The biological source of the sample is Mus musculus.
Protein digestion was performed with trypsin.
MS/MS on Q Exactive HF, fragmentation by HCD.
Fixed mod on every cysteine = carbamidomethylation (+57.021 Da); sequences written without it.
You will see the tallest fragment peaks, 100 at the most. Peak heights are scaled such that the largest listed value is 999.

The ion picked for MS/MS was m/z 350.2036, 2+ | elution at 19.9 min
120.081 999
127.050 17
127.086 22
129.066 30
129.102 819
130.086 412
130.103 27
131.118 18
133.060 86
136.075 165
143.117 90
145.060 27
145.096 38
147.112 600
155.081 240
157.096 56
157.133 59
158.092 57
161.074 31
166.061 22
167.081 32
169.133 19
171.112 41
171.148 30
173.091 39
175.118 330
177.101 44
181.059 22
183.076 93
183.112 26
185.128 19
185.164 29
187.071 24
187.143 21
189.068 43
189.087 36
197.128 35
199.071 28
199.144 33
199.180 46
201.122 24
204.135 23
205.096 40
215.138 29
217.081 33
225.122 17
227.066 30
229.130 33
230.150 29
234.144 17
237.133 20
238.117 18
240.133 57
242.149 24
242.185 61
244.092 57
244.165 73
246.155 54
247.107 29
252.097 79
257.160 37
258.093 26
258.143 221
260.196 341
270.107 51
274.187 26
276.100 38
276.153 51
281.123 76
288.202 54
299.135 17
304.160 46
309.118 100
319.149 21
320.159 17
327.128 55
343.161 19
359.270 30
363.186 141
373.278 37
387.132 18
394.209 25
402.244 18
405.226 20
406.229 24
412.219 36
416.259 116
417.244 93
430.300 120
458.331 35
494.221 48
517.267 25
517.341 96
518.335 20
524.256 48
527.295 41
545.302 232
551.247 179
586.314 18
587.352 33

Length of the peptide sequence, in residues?
The peptide has 7 residues.

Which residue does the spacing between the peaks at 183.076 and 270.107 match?
Taking the difference yields 87.031, in agreement with serine (S), residue mass 87.032.

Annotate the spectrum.
147.11 y(1) | 260.20 y(2) | 373.28 y(3) | 430.30 y(4) | 183.08 b(2) | 270.11 b(3) | 327.13 b(4) | 129.10 y(1)-H2O | 130.09 y(1)-NH3 | 242.19 y(2)-H2O | 252.10 b(3)-H2O | 309.12 b(4)-H2O | 155.08 a(2) | 299.14 a(4) | 240.13 int SGL-H2O | 258.14 int SGL

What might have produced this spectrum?
[Gln->pyro-Glu]-QASGLLK - very strong, 99%

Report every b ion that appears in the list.
b2, b3 and b4.